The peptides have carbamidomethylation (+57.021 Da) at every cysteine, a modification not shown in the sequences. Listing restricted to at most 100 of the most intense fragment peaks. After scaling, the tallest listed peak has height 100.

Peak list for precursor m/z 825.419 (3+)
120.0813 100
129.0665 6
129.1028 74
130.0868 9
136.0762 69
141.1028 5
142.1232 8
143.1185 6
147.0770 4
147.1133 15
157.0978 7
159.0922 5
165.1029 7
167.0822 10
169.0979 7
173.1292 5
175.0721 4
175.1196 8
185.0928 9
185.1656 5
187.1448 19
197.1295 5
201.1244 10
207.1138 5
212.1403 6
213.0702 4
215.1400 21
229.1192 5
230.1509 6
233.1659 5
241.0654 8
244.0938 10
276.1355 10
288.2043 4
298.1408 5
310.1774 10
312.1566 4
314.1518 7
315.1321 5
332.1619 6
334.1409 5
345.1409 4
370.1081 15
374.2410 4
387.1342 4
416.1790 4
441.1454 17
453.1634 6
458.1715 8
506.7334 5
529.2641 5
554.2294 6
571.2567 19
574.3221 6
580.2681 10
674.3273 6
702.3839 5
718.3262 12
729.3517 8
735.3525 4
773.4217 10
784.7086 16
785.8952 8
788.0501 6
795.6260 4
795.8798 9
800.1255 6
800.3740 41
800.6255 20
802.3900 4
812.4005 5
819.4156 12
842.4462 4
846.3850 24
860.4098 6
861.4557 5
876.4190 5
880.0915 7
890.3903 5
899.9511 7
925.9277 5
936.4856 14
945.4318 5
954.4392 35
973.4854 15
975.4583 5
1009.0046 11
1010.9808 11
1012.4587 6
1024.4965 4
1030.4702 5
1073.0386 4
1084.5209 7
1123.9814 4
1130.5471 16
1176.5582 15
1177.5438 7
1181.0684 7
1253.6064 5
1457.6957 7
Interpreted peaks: 147.1133 (y1+), 310.1774 (y2+), 1024.4965 (y8+), 1253.6064 (y10+), 1457.6957 (y12+), 729.3517 (y12++), 785.8952 (y13++), 899.9511 (y15++), 973.4854 (y16++), 1009.0046 (y17++), 1073.0386 (y18++), 1130.5471 (y19++), 1181.0684 (y20++), 215.1400 (b2+), 529.2641 (b5+), 129.1028 (y1-H2O+), 130.0868 (y1-NH3+), 147.0770 (y2-NH3++), 197.1295 (b2-H2O+), 312.1566 (b3-H2O+), 187.1448 (a2+), 819.4156 (precursor-H2O+++), 315.1321 (int DQA), 334.1409 (int AFD), 345.1409 (int TDQ), 416.1790 (int TDQA), 120.0813 (imm F), 136.0762 (imm Y)
Plausible peptides:
  ITDQAFDILGFTQEEKDNVYK: low
  LTDQAFDILGFTQEEKDNVYK: low
I/L variants: identical fragment masses.
Neutral mass: 2473.235 Da

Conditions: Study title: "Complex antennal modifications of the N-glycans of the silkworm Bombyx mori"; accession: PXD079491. Sample origin: Bombyx mori. The study characterises the N-glycome and N-glycoproteome of the silkworm Bombyx mori larvae and pupae, including virus-susceptible and virus-resistant strains, and finds glucuronylated and phosphorylcholine-modified glycans. The deposited run is a HILIC-enriched tryptic glycopeptide sample used to identify which proteins carry these glycans. Sample conditions: extract: HILIC glycopeptide enrichment, trypsin in-solution digest. Digestion protease: trypsin. Fragmentation by HCD; spectra measured on Q Exactive HF.